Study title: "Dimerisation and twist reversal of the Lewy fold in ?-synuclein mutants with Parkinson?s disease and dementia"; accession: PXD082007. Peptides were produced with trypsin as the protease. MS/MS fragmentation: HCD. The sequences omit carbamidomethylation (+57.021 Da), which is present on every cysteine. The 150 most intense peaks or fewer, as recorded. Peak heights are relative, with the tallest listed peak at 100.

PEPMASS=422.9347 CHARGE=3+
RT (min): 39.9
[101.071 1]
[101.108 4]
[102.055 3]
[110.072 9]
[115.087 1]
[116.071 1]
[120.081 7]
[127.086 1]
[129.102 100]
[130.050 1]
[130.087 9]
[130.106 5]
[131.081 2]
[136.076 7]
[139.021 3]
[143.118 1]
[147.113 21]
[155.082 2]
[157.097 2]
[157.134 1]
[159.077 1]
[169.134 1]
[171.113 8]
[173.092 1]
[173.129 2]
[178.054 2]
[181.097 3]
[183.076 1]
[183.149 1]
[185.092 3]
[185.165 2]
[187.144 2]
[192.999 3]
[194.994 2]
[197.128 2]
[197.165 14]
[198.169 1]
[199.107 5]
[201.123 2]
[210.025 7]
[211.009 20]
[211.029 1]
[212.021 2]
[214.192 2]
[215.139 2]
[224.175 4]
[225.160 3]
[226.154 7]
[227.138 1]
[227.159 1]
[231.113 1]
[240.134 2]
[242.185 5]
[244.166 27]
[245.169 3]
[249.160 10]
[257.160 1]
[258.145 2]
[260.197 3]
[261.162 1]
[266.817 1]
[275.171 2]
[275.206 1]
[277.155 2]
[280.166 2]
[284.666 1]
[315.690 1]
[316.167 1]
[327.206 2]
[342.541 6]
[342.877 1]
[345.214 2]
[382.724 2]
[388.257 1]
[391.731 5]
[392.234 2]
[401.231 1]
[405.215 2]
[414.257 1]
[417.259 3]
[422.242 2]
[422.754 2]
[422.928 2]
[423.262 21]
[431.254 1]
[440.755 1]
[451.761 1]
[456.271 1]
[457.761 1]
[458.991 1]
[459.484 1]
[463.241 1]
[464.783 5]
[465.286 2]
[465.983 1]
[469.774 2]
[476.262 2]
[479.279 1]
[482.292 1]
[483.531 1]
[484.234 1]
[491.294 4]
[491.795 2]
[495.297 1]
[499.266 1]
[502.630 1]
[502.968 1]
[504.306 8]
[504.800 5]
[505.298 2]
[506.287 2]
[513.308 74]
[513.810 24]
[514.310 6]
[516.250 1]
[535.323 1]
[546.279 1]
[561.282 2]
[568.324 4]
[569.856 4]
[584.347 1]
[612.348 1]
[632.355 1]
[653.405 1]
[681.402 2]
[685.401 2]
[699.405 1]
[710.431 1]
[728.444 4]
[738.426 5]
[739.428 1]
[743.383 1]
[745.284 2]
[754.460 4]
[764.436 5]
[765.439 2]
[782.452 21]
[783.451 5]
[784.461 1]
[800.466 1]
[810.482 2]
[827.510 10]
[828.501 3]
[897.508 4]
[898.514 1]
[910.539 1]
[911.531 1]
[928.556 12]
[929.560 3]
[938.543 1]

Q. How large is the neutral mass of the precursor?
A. 1265.782 Da, obtained as 3 × (m/z − 1.00728).

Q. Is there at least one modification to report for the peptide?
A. None.

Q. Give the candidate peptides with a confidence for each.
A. KIPTVNRITPK
Reliability: almost certain, 99%
Other candidates: none in contention

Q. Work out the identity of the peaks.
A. 147.113 y1; 244.166 y2; 345.214 y3; 728.444 y6; 827.510 y7; 414.257 y7^2; 928.556 y8; 464.783 y8^2; 513.308 y9^2; 342.541 y9^3; 569.856 y10^2; 242.185 b2; 653.405 b6; 327.206 b6^2; 129.102 y1-H2O; 130.087 y1-NH3; 226.154 y2-H2O; 227.138 y2-NH3; 710.431 y6-H2O; 810.482 y7-NH3; 910.539 y8-H2O; 911.531 y8-NH3; 456.271 y8-NH3^2; 504.306 y9-H2O^2; 504.800 y9-NH3^2; 224.175 b2-H2O; 225.160 b2-NH3; 101.108 a1; 214.192 a2; 417.259 prec-NH3^3; 568.324 internal-PTVNR; 681.402 internal-PTVNRI; 130.106 y1-H2O iso1; 227.159 y2-H2O iso1; 245.169 y2 iso1; 342.877 y9^3 iso1; 465.286 y8^2 iso1; 505.298 y9-NH3^2 iso1; 513.810 y9^2 iso1; 514.310 y9^2 iso2; 929.560 y8 iso1